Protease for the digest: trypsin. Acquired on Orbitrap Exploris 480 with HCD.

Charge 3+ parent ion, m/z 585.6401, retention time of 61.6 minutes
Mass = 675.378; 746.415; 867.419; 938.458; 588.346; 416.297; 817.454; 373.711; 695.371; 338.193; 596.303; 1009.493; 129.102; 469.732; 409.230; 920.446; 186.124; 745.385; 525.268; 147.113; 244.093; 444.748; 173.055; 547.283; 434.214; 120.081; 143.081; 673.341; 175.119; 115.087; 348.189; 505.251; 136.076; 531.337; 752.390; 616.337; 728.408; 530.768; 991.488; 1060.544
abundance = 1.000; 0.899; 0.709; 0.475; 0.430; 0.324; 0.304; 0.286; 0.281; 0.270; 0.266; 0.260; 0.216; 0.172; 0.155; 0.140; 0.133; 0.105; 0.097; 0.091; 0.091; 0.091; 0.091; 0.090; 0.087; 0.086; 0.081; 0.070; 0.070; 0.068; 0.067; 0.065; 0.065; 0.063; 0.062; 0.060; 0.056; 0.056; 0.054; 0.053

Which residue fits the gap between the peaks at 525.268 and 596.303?
The difference is 71.035, which corresponds to alanine (A), residue mass 71.037.

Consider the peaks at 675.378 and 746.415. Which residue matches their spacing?
gap=71.037; residue=alanine (A); residue mass=71.037

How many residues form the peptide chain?
A total of 18 residues.

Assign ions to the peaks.
ion	m/z
y6	675.378
y7	746.415
b9	867.419
b10	938.458
y5	588.346
y3	416.297
y8	817.454
y7²⁺	373.711
b7	695.371
y6²⁺	338.193
b6	596.303
b11	1009.493
y1-H2O	129.102
b10²⁺	469.732
y8²⁺	409.230
b10-H2O	920.446
int. GK	186.124
b5	525.268
y1	147.113
int. GDA	244.093
y9²⁺	444.748
int. GD	173.055
b9²⁺	434.214
int. AA	143.081
y14²⁺	673.341
int. AA-CO	115.087
b7²⁺	348.189
b11²⁺	505.251
b8	752.390
y7-H2O	728.408
y11²⁺	530.768
b11-H2O	991.488
y11	1060.544

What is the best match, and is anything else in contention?
(pyro)-QLGKDAVGDAAASGDLRK
Chance of being right: 0.99

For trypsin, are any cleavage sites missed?
2, on the C-terminal side of K4 and R17.

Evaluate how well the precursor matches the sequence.
The mass error is +1.5 ppm, as the calculated m/z is 585.6392.

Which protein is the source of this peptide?
30S ribosomal protein S1 (rpsA, Q1MN58, Rhizobium johnstonii), residues 441 to 458; number of other genes with the same peptide: 2.